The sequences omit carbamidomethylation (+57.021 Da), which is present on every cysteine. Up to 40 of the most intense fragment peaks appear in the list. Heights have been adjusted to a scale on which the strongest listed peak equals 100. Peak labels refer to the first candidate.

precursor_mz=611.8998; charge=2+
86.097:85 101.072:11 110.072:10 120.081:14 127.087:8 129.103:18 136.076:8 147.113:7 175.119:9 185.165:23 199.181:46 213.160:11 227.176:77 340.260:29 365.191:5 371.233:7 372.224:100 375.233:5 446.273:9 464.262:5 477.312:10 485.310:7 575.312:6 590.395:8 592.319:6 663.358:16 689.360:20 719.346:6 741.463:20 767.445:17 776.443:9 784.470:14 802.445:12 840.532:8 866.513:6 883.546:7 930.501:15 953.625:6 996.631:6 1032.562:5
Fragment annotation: 147.113: y1 +K | 372.224: y4 +PGA | 485.310: y5 +I | 784.470: y8 +K(carb)GA | 883.546: y9 +V | 996.631: y10 +L | 227.176: b2 +LL | 340.260: b3 +L | 129.103: y1-H2O | 767.445: y8-NH3 | 866.513: y9-NH3 | 199.181: a2 | 185.165: internal LV-CO | 213.160: internal LV | 86.097: immonium L/I
Call: LLLVK(carb)GAIPGAK 0.90
PTMs: carbamylation on K5; Formula: C57H103N15O14; Precursor error: +3.4 ppm; Cleavages seen: 6 of 11; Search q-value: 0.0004; Observed mass: 1221.785 Da; Order taken from the database: K5-A7, P9-A11

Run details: Sample source (organism): Burkholderia sp. H5.7(2011). Recorded for this sample: strain: SRS-46; genome: SAMN08567954; material: cells; treatment: uranyl nitrate; dose: 1000 µM uranium; time: 1 day; medium: 4 M medium with 0.04% yeast extract. Digestion: trypsin. The measurements were made on Q Exactive.